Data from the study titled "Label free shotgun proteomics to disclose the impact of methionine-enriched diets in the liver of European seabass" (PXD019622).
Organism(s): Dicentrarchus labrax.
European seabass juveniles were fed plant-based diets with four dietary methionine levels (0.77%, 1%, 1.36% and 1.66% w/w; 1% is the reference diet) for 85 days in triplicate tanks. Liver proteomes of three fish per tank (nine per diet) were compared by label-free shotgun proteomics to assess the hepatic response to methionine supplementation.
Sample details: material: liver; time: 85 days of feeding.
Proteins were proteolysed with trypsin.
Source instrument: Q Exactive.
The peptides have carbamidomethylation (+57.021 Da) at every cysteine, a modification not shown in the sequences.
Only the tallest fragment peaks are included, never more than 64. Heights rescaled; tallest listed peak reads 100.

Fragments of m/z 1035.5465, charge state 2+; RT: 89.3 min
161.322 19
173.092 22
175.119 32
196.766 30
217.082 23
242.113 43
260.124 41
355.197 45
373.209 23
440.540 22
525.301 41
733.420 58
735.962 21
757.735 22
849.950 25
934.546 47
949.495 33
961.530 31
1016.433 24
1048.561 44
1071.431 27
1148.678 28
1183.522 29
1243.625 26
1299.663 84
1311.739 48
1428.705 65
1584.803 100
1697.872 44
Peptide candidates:
1. TASLIGVEGGHSLDSSLGTLR 99%
Molecular formula: C87H148N26O32; Error: +1.5 ppm; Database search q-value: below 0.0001; From protein: Dipeptidase (dpep1, A0A8C4I3W5); Protein's organism: Dicentrarchus labrax
Peak assignments: 1584.80 y16, 1299.66 y13, 1428.71 y14, 733.42 y7, 355.20 b4-H2O, 1048.56 y10, 1697.87 y17, 242.11 b3-H2O, 260.12 b3, 525.30 b6-H2O, 949.50 y19++, 175.12 y1, 961.53 y9, 373.21 b4, 173.09 b2